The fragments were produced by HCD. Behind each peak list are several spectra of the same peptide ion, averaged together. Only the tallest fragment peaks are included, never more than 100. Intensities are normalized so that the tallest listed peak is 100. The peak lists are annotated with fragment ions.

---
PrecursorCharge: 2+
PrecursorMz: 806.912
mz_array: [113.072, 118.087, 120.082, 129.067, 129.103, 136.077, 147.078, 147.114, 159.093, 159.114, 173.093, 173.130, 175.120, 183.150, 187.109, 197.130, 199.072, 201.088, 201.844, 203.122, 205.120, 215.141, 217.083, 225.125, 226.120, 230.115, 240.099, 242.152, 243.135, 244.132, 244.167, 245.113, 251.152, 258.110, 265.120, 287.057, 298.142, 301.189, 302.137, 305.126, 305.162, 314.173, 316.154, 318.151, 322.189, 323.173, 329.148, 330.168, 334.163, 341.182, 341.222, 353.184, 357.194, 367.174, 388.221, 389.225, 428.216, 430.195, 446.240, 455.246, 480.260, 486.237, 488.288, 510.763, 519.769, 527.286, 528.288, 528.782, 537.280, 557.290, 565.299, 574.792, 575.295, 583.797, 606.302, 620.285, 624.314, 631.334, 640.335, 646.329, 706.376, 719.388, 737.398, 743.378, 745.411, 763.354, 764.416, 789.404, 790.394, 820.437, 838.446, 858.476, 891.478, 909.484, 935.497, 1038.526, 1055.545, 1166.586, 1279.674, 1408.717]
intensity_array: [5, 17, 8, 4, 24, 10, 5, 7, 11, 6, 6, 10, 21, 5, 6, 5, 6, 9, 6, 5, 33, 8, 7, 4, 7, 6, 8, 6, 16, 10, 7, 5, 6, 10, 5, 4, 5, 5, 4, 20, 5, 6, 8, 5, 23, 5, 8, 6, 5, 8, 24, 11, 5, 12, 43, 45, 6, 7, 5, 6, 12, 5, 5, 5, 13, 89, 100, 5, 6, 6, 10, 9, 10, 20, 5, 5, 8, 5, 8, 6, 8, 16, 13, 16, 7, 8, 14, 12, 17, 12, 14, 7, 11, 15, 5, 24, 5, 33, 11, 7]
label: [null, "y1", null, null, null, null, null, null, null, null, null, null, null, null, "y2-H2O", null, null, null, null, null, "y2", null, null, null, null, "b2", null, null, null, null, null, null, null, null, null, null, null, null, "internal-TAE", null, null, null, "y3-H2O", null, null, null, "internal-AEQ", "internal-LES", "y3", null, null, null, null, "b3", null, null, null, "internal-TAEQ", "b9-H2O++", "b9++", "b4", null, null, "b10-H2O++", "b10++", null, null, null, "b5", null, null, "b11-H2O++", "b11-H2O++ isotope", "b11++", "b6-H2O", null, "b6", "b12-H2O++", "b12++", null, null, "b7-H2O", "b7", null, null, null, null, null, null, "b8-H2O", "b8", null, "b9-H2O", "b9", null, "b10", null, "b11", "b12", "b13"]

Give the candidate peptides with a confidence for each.
TQHLGSITAEQLESV (99%)

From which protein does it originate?
tRNA-uridine aminocarboxypropyltransferase (tapT, Q47319), residues 218 to 232.

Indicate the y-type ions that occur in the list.
y1, y2 and y3.

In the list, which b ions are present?
b2, b3, b4, b5, b6, b7, b8, b9, b10, b11, b12 and b13.